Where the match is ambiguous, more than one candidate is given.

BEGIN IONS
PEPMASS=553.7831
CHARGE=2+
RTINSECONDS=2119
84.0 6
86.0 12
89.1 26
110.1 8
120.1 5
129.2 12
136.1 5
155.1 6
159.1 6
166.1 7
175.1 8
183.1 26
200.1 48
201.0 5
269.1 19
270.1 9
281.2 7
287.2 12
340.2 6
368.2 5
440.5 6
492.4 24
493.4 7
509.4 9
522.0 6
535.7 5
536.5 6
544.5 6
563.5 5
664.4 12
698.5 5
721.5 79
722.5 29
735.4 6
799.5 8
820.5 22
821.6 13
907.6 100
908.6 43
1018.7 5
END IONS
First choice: AQSVGGDGFLR
Reliability: near certain, 99%
Other contenders: none
Formula: C47H75N15O16
Calculated monoisotopic mass: 1105.5516 Da
Precursor error: +0.0 ppm
Intensity explained: 75%
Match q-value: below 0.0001
Organism: Toxoplasma gondii
Observed mass: 1105.552 Da
Order not fixed by the main ion series: A1-Q2, G6-D7, G8-L10
Peak labels: imm. L/I = 86.0; imm. F = 120.1; y1 = 175.1; b2-NH3 = 183.1; b2 = 200.1; b3-H2O = 269.1; b3 = 287.2; b4-H2O = 368.2; y4 = 492.4; y4 iso1 = 493.4; y10-H2O++ = 509.4; y6 = 664.4; y7 = 721.5; y7 iso1 = 722.5; y8 = 820.5; y8 iso1 = 821.6; y9 = 907.6; y9 iso1 = 908.6; y10-NH3 = 1018.7

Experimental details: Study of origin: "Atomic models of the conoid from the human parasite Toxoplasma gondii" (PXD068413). The sample comes from Toxoplasma gondii. The protease here was trypsin. Spectrometer: Orbitrap Eclipse. Fragment masses are of low resolution, good to about 0.5 m/z.